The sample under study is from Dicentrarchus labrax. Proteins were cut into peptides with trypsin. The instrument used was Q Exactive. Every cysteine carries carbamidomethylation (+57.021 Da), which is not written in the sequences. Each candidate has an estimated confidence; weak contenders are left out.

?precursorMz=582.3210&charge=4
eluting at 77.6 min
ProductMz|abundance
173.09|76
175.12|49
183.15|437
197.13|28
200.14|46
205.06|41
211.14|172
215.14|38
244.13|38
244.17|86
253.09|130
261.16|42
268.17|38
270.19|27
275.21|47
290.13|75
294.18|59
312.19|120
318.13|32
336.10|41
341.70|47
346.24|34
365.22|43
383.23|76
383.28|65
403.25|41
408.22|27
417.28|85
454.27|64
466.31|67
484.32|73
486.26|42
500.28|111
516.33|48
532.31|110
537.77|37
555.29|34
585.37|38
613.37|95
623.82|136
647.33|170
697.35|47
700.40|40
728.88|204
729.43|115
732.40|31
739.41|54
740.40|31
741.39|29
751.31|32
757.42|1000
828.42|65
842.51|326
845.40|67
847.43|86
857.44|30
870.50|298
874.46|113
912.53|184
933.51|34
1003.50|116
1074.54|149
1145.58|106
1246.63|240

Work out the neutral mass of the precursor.
Evaluating 4 × (m/z − 1.00728) gives 2325.255 Da.

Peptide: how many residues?
Residues: 22.

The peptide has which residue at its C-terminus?
Lysine, i.e. K.

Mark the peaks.
275.21 y2+; 346.24 y3+; 417.28 y4+; 532.31 y5+; 647.33 y6+; 874.46 y8+; 1003.50 y9+; 1074.54 y10+; 537.77 y10++; 1145.58 y11+; 1246.63 y12+; 623.82 y12++; 728.88 y14++; 486.26 y14+++; 270.19 b2+; 383.28 b3+; 484.32 b4+; 613.37 b5+; 700.40 b6+; 757.42 b7+; 870.50 b8+; 466.31 b4-H2O+; 341.70 b6-H2O++; 739.41 b7-H2O+; 585.37 a5+; 729.43 a7+; 842.51 a8+; 173.09 internal-TA; 183.15 internal-LP-CO; 197.13 internal-LT-H2O; 200.14 internal-AK; 211.14 internal-LP; 215.14 internal-LT; 244.13 internal-TAA; 268.17 internal-GLP; 294.18 internal-PIT-H2O; 312.19 internal-PIT; 383.23 internal-PITA; 454.27 internal-PITAA

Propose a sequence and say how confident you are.
RILTESGLPITAAENLDDAAKK (confidence 99%)

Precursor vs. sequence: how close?
Theoretical m/z 582.3208; mass error +0.4 ppm.

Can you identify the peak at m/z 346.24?
m/z 346.24 is due to y3+, that is, the last 3 residues (AKK), charge 1+.

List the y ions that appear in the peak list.
y2, y3, y4, y5, y6, y8, y9, y10, y11, y12 and y14.